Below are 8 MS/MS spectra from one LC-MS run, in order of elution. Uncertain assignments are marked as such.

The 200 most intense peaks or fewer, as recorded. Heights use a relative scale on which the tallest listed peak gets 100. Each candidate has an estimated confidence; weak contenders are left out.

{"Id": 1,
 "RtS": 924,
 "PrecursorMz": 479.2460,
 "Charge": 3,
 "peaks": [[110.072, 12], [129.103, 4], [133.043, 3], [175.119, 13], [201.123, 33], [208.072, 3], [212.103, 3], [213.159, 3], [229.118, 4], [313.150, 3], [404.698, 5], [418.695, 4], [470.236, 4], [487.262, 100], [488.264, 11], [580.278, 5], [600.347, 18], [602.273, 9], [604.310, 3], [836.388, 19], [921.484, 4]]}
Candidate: DLC(cam)RGPHLPNTR [90%]
PTMs: carbamidomethylation on C3
Monoisotopic mass: 1434.7150 Da
Bond coverage: 5 of 11
Matched peaks:
m/z 487.262: y4
m/z 201.123: a2
m/z 836.388: b7
m/z 600.347: y5
m/z 175.119: y1
m/z 110.072: imm(H)
m/z 488.264: y4+i
m/z 602.273: b5
m/z 418.695: b7^2
m/z 229.118: b2
m/z 470.236: y4-17
m/z 212.103: int(PN)
m/z 313.150: int(PNT)
m/z 133.043: imm(C(cam))
m/z 604.310: y10^2

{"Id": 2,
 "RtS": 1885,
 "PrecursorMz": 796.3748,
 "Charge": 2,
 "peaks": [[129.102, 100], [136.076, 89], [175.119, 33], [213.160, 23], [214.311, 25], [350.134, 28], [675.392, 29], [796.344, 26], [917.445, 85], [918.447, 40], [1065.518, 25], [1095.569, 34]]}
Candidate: DAYM(ox)SATYVVGKDR [60%]
Matched peaks:
m/z 136.076: imm(Y)
m/z 1095.569: y10
m/z 175.119: y1
m/z 350.134: b3

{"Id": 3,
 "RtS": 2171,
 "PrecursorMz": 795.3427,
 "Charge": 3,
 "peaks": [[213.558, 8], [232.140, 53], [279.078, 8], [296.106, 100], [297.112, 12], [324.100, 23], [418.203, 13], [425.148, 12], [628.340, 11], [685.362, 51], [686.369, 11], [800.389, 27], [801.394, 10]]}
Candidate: C(cam)YTGPSGSKDEC(cam)ELDGPIADGR [90%]
PTMs: carbamidomethylation on C1 and carbamidomethylation on C12
Monoisotopic mass: 2383.0056 Da
Bond coverage: 7 of 21
Matched peaks:
m/z 296.106: a2
m/z 232.140: y2
m/z 685.362: y7
m/z 800.389: y8
m/z 324.100: b2
m/z 418.203: y4
m/z 297.112: a2+i
m/z 425.148: b3
m/z 686.369: y7+i
m/z 628.340: y6
m/z 801.394: y8+i

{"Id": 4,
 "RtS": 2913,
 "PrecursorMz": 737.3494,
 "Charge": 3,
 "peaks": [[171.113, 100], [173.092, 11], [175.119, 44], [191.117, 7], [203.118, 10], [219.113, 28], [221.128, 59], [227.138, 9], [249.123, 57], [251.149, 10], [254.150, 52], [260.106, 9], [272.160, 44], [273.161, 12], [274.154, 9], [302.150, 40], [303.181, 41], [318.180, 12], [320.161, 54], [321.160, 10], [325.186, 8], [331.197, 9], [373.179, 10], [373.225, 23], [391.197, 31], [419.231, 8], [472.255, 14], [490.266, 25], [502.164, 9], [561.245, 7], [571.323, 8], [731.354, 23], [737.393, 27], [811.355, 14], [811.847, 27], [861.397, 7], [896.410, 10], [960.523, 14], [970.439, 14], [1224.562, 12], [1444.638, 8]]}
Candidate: VATFAVC(cam)PEC(cam)DGTRLTEGAR [90%]
PTMs: carbamidomethylation on C7 and carbamidomethylation on C10
Monoisotopic mass: 2209.0256 Da
Bond coverage: 8 of 19
Matched peaks:
m/z 171.113: b2
m/z 221.128: int(TF-28)
m/z 249.123: int(TF)
m/z 320.161: int(ATF)
m/z 254.150: b3-18
m/z 272.160: b3
m/z 175.119: y1
m/z 303.181: y3
m/z 302.150: int(ATF-18)
m/z 391.197: int(ATFA)
m/z 219.113: int(FA)
m/z 490.266: b5
m/z 811.355: y14^2
m/z 472.255: b5-18
m/z 960.523: y9
m/z 318.180: int(FAV)
m/z 273.161: b3+i
m/z 173.092: int(AT)
m/z 896.410: y16^2
m/z 260.106: int(VC(cam))
m/z 502.164: int(PEC(cam)D)
m/z 571.323: b6-18
m/z 419.231: b4
m/z 1444.638: y13-17
m/z 191.117: int(FA-28)

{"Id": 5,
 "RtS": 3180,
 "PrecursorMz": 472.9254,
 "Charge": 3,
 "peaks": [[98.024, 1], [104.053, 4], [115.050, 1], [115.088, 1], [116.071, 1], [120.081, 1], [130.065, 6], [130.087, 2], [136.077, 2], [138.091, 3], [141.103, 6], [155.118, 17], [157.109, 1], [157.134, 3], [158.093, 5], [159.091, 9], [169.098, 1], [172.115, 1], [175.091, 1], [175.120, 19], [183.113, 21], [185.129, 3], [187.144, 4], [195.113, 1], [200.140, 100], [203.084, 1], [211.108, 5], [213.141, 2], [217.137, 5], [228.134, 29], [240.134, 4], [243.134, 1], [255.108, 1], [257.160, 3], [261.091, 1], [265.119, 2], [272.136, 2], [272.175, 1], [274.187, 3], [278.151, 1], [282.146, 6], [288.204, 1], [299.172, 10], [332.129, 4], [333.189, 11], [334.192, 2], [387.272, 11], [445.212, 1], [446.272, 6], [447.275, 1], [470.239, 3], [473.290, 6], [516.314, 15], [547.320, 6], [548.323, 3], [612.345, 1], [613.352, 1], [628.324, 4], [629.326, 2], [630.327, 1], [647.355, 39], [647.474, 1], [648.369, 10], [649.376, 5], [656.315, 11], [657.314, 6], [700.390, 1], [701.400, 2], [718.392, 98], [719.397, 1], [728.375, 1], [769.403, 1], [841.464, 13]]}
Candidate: DRPTWITTIGTR [99%]
PTMs: none
Monoisotopic mass: 1415.7521 Da
Bond coverage: 8 of 11
Matched peaks:
m/z 175.120: y1
m/z 333.189: y3
m/z 656.315: b5
m/z 648.369: y6
m/z 159.091: imm(W)
m/z 446.272: y4
m/z 657.314: b5+i
m/z 547.320: y5
m/z 158.093: y1-17
m/z 649.376: y6+i
m/z 628.324: a5
m/z 470.239: b4
m/z 548.323: y5+i
m/z 334.192: y3+i
m/z 629.326: a5+i
m/z 272.136: b2
m/z 447.275: y4+i
m/z 769.403: b6
m/z 630.327: a5+2i
m/z 255.108: b2-17
m/z 157.109: y1-18
Probably co-isolated: NLAMELVR [z=2] - b2 228.134, y2 274.187, b3 299.172, y3 387.272, y4 516.314, y5 647.355, y6 718.392

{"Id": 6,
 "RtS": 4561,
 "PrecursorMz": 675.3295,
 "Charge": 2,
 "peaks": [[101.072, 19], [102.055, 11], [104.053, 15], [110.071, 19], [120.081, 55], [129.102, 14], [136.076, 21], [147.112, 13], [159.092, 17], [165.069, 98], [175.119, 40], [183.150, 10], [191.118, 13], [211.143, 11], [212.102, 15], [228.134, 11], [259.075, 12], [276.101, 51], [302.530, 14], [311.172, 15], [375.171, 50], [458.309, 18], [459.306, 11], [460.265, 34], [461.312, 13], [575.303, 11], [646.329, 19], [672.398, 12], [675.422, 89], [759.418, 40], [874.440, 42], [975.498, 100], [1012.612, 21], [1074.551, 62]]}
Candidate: M(ox)QVTDLADWVR [99%]
PTMs: oxidation on M1
Monoisotopic mass: 1348.6445 Da
Bond coverage: 7 of 10
Matched peaks:
m/z 975.498: y8
m/z 1074.551: y9
m/z 276.101: b2
m/z 375.171: b3
m/z 874.440: y7
m/z 759.418: y6
m/z 175.119: y1
m/z 460.265: y3
m/z 101.072: imm(Q)
m/z 646.329: y5
m/z 159.092: imm(W)
m/z 311.172: b3-64
m/z 212.102: b2-64
m/z 104.053: imm(M)
m/z 259.075: b2-17
m/z 228.134: int(QV)

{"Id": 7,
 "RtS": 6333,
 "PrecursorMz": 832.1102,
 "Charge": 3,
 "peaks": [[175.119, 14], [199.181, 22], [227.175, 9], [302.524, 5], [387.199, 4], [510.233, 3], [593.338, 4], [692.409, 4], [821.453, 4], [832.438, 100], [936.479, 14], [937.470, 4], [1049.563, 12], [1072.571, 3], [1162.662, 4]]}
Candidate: LIAETAHSHGALMILDEVLTGFR [50%]; LIAETAHAHGALM(ox)ILDEVLTGFR [30%]; LIAETAHAHGALM(ox)IIDEVLTGFR [10%]
Matched peaks under the best match:
m/z 199.181: a2
m/z 936.479: y8
m/z 175.119: y1
m/z 1049.563: y9
m/z 227.175: b2
m/z 593.338: y5
m/z 821.453: y7
m/z 692.409: y6

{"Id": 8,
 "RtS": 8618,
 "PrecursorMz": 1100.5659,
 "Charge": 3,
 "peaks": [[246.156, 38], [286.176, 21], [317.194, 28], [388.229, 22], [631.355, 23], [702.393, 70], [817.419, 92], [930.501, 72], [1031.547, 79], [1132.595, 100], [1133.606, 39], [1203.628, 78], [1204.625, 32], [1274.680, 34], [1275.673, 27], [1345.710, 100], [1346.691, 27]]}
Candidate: ALTGGLSSTATFTQFADATIAAATTLDAATAAAAR [90%]
PTMs: none
Monoisotopic mass: 3298.6681 Da
Bond coverage: 13 of 34
Matched peaks:
m/z 1132.595: y12
m/z 1345.710: y15
m/z 817.419: y9
m/z 1031.547: y11
m/z 1203.628: y13
m/z 930.501: y10
m/z 702.393: y8
m/z 1133.606: y12+i
m/z 246.156: y2
m/z 1274.680: y14
m/z 1204.625: y13+i
m/z 317.194: y3
m/z 1275.673: y14+i
m/z 631.355: y7
m/z 388.229: y4
m/z 286.176: b3

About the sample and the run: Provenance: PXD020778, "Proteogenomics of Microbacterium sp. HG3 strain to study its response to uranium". Source species: Microbacterium sp. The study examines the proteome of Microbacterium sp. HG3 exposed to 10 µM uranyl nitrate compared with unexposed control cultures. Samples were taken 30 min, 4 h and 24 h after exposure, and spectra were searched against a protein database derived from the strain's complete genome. The sample: strain: HG3. Cleavage enzyme: trypsin. Which instrument? Q Exactive HF.